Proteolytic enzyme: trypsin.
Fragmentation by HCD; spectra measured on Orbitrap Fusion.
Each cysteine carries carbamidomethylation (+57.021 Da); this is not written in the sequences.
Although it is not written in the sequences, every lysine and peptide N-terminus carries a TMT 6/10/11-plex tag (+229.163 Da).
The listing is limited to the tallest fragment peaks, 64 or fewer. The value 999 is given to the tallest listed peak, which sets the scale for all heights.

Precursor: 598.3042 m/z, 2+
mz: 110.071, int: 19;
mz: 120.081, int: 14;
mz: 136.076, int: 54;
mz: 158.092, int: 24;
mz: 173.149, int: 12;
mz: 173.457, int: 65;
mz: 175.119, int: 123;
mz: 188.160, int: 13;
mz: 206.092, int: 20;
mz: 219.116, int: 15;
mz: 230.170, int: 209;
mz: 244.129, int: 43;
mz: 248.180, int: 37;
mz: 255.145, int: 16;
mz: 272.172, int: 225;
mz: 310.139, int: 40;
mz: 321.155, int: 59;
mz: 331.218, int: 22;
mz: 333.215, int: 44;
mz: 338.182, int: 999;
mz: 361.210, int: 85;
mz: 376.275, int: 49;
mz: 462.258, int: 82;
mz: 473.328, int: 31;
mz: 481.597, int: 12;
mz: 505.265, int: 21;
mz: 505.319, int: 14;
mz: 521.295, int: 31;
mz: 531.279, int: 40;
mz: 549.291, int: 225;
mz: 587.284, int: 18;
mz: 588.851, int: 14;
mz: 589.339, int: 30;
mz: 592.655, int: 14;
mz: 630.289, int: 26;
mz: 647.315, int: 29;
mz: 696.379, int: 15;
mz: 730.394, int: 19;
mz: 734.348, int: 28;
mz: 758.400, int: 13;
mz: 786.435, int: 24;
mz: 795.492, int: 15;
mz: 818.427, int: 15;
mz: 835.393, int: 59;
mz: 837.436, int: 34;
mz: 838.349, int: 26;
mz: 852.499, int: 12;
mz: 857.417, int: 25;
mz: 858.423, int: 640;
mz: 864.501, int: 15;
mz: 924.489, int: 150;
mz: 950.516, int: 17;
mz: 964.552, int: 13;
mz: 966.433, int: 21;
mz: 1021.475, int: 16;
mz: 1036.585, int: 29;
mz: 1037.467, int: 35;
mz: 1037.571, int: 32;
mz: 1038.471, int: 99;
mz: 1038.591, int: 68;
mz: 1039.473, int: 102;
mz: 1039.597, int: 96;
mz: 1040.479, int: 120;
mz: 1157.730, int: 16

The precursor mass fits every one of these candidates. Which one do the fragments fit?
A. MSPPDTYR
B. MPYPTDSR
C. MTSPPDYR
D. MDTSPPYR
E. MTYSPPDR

MTSPPDYR, listed as C. Matches among the b and y ions: 6 for A, 4 for B, 9 for C, 6 for D and 6 for E.

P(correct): 99%
Peak identities: 175.12 (y1), 338.18 (y2), 647.32 (y5), 734.35 (y6), 835.39 (y7), 361.21 (b1), 462.26 (b2), 549.29 (b3), 858.42 (b6), 158.09 (y1-NH3), 321.16 (y2-NH3), 630.29 (y5-NH3), 531.28 (b3-H2O), 333.22 (a1), 521.30 (a3), 310.14 (internal PPD), 136.08 (imm Y), 230.17 (whole tag)